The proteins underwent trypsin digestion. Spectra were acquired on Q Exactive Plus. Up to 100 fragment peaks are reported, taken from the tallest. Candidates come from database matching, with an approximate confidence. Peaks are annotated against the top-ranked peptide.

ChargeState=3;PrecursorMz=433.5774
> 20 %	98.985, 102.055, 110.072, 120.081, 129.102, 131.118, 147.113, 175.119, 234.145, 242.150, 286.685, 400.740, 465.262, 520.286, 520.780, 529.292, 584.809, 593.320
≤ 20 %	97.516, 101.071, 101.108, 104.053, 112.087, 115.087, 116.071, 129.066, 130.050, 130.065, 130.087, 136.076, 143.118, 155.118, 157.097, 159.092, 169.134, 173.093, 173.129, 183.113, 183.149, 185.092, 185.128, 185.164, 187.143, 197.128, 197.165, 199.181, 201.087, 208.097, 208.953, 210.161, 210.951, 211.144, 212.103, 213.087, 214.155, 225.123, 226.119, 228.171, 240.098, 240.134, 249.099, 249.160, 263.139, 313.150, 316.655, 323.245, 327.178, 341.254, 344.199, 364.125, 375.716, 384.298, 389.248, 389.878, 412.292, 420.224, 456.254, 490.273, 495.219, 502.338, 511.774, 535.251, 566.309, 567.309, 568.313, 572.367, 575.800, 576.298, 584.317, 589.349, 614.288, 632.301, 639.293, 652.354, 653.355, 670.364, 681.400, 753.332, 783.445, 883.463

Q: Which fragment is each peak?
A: 175.119: y1 +R, 572.367: y4 +QLR, 286.685: y4^2+, 344.199: y5^2+ +D, 400.740: y6^2+ +L, 465.262: y7^2+ +E, 529.292: y8^2+ +Q, 593.320: y9^2+ +Q, 242.150: b2 +LQ, 670.364: y5-NH3, 783.445: y6-NH3, 456.254: y7-H2O^2+, 520.286: y8-H2O^2+, 520.780: y8-NH3^2+, 584.317: y9-H2O^2+, 584.809: y9-NH3^2+, 225.123: b2-NH3, 214.155: a2, 101.071: imm(Q), 102.055: imm(E), 112.087: imm(R-NH3)

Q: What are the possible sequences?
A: LQQELDQLRR (prob. 0.99)

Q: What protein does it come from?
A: Vesicle-associated protein 1-2 (PVA12, Q9SHC8), residues 198 to 207.

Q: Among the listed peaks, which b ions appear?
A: b2.